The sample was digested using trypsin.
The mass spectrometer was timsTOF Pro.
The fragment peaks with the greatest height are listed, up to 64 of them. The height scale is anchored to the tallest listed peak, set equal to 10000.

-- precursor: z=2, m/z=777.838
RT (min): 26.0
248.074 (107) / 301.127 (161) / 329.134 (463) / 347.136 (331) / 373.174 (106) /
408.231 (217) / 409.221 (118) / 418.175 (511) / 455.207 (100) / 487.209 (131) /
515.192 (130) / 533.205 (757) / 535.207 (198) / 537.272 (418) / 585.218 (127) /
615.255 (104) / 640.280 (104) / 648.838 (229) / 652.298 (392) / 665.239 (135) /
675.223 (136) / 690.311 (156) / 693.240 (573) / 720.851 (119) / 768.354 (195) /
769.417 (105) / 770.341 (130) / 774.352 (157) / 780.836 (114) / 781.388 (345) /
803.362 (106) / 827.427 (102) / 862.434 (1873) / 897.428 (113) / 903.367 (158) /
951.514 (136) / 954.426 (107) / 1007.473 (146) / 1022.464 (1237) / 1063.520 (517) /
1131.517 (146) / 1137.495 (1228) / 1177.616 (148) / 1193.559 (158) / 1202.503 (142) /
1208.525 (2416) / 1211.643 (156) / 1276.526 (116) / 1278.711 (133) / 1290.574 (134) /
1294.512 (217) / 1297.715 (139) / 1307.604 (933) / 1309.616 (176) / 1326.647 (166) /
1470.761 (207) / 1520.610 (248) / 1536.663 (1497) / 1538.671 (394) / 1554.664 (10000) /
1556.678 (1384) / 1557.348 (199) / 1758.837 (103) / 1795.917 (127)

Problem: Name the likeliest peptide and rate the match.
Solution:
1. C(+57.02)SVADC(+57.02)PLDEFNK | near certain, 99%

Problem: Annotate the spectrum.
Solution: 408.231 is y3, 537.272 is y4, 652.298 is y5, 862.434 is y7, 1022.464 is y8, 1137.495 is y9, 1208.525 is y10, 1307.604 is y11, 248.074 is b2, 347.136 is b3, 418.175 is b4, 533.205 is b5, 693.240 is b6, 903.367 is b8, 1294.512 is b11, 1290.574 is y11-NH3, 329.134 is b3-H2O, 515.192 is b5-H2O, 675.223 is b6-H2O, 665.239 is a6, 1554.664 is precursor, 373.174 is internal SVAD

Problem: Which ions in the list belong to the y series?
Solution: y3, y4, y5, y7, y8, y9, y10 and y11.

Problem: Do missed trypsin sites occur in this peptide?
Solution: Zero missed sites.

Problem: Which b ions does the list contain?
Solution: b2, b3, b4, b5, b6, b8 and b11.